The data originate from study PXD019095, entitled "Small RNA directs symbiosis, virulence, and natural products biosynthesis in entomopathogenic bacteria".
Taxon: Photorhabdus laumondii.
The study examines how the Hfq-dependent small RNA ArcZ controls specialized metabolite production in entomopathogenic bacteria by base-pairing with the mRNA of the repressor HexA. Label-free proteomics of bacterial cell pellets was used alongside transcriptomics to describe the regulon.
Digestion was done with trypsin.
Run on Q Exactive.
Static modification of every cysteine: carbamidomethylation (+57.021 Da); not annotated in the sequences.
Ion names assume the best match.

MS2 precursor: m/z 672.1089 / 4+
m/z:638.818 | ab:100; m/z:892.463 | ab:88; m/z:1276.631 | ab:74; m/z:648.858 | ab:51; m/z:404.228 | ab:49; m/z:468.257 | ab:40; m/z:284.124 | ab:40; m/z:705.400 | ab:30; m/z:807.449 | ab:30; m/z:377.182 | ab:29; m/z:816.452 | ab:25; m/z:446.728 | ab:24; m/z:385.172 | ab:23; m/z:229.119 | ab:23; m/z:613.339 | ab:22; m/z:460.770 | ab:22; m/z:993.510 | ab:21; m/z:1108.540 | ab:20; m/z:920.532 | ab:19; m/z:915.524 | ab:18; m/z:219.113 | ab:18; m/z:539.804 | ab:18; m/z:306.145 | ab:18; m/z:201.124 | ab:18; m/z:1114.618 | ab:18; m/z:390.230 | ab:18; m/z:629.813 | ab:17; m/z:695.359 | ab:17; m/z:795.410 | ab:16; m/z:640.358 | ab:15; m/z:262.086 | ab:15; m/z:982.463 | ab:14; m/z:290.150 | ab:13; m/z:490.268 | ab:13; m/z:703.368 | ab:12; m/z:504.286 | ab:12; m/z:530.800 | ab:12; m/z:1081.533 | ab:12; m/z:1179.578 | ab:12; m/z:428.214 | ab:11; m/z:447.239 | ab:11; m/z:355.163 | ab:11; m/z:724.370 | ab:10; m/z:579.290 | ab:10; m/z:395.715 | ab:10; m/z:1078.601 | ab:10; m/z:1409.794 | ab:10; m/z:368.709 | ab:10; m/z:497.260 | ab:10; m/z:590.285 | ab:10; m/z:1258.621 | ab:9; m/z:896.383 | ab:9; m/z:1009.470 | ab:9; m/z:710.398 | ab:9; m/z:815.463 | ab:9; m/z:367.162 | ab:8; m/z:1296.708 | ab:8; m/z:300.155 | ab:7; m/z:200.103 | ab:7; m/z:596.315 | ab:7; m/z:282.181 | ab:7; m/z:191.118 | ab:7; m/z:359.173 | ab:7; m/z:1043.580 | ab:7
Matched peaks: 191.118 internal-AF-28 | 200.103 internal-AQ | 201.124 internal-IS | 219.113 internal-AF | 282.181 internal-PAI | 284.124 internal-PAD | 290.150 y5-17^2 | 306.145 internal-SAF | 355.163 internal-PEQ | 368.709 b6^2 | 377.182 internal-SAFA | 385.172 internal-PADT | 395.715 b7-17^2 | 404.228 b7^2 | 460.770 b8^2 | 468.257 y4 | 497.260 y9^2 | 504.286 b9^2 | 530.800 b10-18^2 | 539.804 b10^2 | 579.290 y5-17 | 596.315 y5 | 613.339 b11^2 | 629.813 y12-18^2 | 638.818 y12^2 | 648.858 b12^2 | 695.359 y13^2 | 705.400 b13^2 | 724.370 y6 | 795.410 y7 | 807.449 b7 | 892.463 y8 | 920.532 b8 | 993.510 y9 | 1078.601 b10 | 1108.540 y10 | 1179.578 y11 | 1258.621 y12-18 | 1276.631 y12 | 1296.708 b12 | 1409.794 b13
Possible sequences:
1. KRPEQPAISAFALPADTPAQQPSHK - almost certain
Calculated mass: 2684.4034 Da
Share of listed intensity explained: 76%
Bond coverage: 16 of 24
From protein: Ribonuclease E (rne, A0A6L9JLK5)
Taxon: Photorhabdus laumondii
Observed mass: 2684.406 Da